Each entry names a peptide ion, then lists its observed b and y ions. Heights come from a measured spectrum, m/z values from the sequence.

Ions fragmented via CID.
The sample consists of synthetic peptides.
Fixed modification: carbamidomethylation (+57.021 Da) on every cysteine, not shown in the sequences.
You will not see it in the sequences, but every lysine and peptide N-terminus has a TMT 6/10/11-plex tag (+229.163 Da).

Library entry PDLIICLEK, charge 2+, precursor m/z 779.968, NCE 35
376.276 ... 0.380 y1; 442.250 ... 1.000 b2;
505.318 ... 0.170 y2; 555.334 ... 0.490 b3;
618.402 ... 0.220 y3; 668.418 ... 0.730 b4;
781.502 ... 0.030 b5; 891.517 ... 0.690 y5;
941.533 ... 0.150 b6; 1004.601 ... 0.340 y6;
1054.617 ... 0.130 b7; 1117.685 ... 0.980 y7;
1183.659 ... 0.290 b8; 1232.712 ... 0.050 y8

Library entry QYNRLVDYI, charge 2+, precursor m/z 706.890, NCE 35
358.229 ... 0.020 b1; 396.222 ... 0.030 b4 2+;
452.764 ... 0.010 b5 2+; 502.298 ... 0.050 b6 2+;
521.292 ... 0.010 b2; 559.811 ... 1.000 b7 2+;
635.335 ... 0.010 b3; 641.343 ... 0.130 b8 2+;
892.489 ... 0.010 y7; 1003.589 ... 0.010 b6;
1055.552 ... 0.020 y8

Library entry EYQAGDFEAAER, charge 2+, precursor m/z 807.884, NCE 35
304.162 ... 0.010 y2; 359.213 ... 0.160 b1;
375.199 ... 0.020 y3; 446.236 ... 0.240 y4;
522.276 ... 0.130 b2; 575.278 ... 0.030 y5;
650.335 ... 0.260 b3; 721.372 ... 0.170 b4;
722.347 ... 1.000 y6; 778.393 ... 0.080 b5;
837.374 ... 0.030 y7; 893.420 ... 0.960 b6;
894.395 ... 0.420 y8; 965.432 ... 0.200 y9;
1040.489 ... 0.080 b7; 1093.491 ... 0.090 y10;
1169.531 ... 0.290 b8; 1240.568 ... 0.110 b9;
1256.554 ... 0.260 y11; 1311.605 ... 0.080 b10;
1440.648 ... 0.220 b11